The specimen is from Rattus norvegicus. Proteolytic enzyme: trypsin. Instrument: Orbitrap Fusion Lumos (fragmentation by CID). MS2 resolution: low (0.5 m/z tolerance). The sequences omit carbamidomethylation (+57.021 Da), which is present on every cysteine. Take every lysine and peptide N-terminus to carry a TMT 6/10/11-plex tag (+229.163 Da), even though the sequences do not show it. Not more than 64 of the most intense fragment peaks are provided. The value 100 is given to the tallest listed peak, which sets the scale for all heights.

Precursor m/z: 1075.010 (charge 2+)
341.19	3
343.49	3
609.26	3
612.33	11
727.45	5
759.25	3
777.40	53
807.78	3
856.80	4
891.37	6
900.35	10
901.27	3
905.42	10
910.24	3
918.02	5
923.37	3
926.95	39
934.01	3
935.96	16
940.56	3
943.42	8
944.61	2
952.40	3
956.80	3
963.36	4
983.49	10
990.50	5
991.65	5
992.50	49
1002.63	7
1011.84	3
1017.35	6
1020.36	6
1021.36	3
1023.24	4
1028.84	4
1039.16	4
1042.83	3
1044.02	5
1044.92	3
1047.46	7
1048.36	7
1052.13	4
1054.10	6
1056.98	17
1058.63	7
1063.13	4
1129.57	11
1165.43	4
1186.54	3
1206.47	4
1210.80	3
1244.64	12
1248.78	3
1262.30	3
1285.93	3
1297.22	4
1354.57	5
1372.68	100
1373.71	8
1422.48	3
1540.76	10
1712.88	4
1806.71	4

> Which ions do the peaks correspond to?
609.26 (y6), 727.45 (b5), 777.40 (y8), 905.42 (y9), 943.42 (b7), 944.61 (b7 iso1), 1058.63 (b8), 1129.57 (b9), 1206.47 (y12), 1244.64 (b10), 1354.57 (b11-H2O), 1372.68 (b11), 1373.71 (b11 iso1), 1540.76 (b13), 1712.88 (b15), 1806.71 (y18)

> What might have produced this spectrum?
LPTDASEDADQPAGDSAIF, 99%

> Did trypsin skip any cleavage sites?
No site was missed.